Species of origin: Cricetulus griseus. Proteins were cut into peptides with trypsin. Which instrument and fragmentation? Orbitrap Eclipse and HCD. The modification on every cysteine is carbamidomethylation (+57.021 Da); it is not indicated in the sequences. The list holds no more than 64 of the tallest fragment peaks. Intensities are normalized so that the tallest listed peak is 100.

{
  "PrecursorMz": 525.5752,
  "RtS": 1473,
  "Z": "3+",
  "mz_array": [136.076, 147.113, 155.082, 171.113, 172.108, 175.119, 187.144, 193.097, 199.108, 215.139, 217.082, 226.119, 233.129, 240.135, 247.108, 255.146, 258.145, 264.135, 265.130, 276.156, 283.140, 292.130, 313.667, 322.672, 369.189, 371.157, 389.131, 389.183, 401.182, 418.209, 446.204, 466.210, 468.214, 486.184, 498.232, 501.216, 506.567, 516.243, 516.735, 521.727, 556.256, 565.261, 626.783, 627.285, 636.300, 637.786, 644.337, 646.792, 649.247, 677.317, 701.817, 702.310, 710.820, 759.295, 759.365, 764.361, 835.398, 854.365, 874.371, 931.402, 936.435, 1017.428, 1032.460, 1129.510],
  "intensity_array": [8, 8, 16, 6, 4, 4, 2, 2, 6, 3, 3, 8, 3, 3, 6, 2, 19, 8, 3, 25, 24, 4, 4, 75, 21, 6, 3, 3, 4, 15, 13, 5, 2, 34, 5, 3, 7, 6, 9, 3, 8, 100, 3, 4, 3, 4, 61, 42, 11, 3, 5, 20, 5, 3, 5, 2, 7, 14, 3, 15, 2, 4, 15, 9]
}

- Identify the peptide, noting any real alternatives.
  GPQYPTGDDPRDEK, 99%

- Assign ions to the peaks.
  {"565.261": "y10++", "322.672": "y5++", "644.337": "y5", "646.792": "y11++", "486.184": "internal PTGDD", "276.156": "y2", "283.140": "b3", "369.189": "internal DPR", "702.310": "y12-NH3++", "258.145": "y2-H2O", "155.082": "b2", "1032.460": "y9", "418.209": "a4", "446.204": "b4", "1129.510": "y10", "516.735": "y9++", "147.113": "y1", "136.076": "immonium Y", "226.119": "internal PQ", "556.256": "y10-H2O++", "264.135": "internal QY-CO", "506.567": "y13+++", "371.157": "internal PTGD", "199.108": "internal PT", "171.113": "internal PT-CO", "498.232": "internal PRDE", "701.817": "y12-H2O++", "710.820": "y12++", "759.365": "y6", "466.210": "y8++", "637.786": "y11-H2O++", "292.130": "internal QY", "313.667": "y5-H2O++", "265.130": "b3-H2O", "389.131": "internal TGDD", "389.183": "internal PQY", "255.146": "a3"}